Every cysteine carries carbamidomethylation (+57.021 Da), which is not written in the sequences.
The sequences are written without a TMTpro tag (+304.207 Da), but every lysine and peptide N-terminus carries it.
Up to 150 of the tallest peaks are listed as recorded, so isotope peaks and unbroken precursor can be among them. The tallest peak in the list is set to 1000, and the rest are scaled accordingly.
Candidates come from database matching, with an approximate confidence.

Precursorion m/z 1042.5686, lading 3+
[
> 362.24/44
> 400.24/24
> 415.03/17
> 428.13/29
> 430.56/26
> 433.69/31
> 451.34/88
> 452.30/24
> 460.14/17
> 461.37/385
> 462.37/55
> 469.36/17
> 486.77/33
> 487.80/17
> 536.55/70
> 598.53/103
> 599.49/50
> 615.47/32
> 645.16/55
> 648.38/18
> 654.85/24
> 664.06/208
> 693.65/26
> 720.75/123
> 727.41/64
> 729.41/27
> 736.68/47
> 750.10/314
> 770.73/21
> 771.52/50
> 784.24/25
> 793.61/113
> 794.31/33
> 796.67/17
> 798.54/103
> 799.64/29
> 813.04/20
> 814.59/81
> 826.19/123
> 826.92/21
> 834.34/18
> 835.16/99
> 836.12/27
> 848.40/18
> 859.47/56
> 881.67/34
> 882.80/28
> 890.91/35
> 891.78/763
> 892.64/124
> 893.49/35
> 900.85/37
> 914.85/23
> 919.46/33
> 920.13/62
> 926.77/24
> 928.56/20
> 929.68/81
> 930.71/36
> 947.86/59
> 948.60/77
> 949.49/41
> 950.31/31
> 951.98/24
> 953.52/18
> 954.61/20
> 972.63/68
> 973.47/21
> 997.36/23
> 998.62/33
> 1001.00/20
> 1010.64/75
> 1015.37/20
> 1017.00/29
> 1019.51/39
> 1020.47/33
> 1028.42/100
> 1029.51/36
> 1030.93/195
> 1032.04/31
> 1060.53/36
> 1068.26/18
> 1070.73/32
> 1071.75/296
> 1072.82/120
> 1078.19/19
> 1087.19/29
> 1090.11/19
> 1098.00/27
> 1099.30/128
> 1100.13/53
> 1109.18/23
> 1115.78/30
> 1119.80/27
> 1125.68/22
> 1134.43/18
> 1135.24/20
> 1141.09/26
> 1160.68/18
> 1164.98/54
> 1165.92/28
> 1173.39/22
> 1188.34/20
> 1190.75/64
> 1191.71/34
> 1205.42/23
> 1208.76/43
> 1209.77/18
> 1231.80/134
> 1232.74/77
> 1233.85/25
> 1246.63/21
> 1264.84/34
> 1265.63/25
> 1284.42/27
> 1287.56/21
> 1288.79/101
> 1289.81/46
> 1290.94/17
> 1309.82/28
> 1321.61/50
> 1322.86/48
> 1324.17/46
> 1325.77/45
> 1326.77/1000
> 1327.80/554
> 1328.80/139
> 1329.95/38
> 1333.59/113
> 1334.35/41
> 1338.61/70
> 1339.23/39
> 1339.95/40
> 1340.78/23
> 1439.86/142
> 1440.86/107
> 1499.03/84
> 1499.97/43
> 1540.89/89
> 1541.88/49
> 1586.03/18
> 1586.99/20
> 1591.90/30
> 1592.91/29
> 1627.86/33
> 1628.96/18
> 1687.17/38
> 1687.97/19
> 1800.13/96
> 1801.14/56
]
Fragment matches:
451.34  y1 +K
598.53  y2 +F
798.54  y4 +AE
929.68  y5 +M
1326.77  y8 +PNW
664.06  y8++
1439.86  y9 +L
720.75  y9++
1540.89  y10 +T
1627.86  y11 +S
814.59  y11++
1028.42  y15++
1333.59  y21++
362.24  b1 +G
461.37  b2 +V
615.47  b4 +PG
972.63  b7 +PFL
1071.75  b8 +V
1231.80  b9 +C
1288.79  b10 +G
1499.03  b12 +PL
750.10  b12++
1586.03  b13 +S
793.61  b13++
1800.13  b15 +TL
1099.30  b18++ +PNW
954.61  b7-H2O
835.16  b14-H2O++
891.78  b15-H2O++
452.30  y1 M+1
462.37  b2 M+1
599.49  y2 M+1
799.64  y4 M+1
930.71  y5 M+1
973.47  b7 M+1
1072.82  b8 M+1
1232.74  b9 M+1
1289.81  b10 M+1
1327.80  y8 M+1
1440.86  y9 M+1
1499.97  b12 M+1
1541.88  y10 M+1
1586.99  b13 M+1
1628.96  y11 M+1
1801.14  b15 M+1
ID: GVPGPFLVCGPLSTLPNWMAEFK [very high]
Mods: only the fixed ones
Elemental formula: C134[13C]14H227N29[15N]4O36S2
Calculated monoisotopic mass: 3124.6739 Da
Precursor error: +3.2 ppm
Share of listed intensity explained: 62%
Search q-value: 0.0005
Organism: Homo sapiens
Precursor neutral mass: 3124.684 Da

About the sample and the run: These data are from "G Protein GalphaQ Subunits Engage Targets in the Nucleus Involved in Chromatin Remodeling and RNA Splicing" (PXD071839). Taxonomy: Homo sapiens. The sample: strain: HEK293A; material: cells; extract: streptavidin pulldown of biotinylated proteins; multiplexed conditions: Galphaq(Q209L)-TurboID, Galphaq(wild type)-TurboID, TurboID-CaaX control. The proteins were cleaved with trypsin. Fragmentation by CID; spectra measured on Orbitrap Fusion. Fragment masses are of low resolution, good to about 0.5 m/z.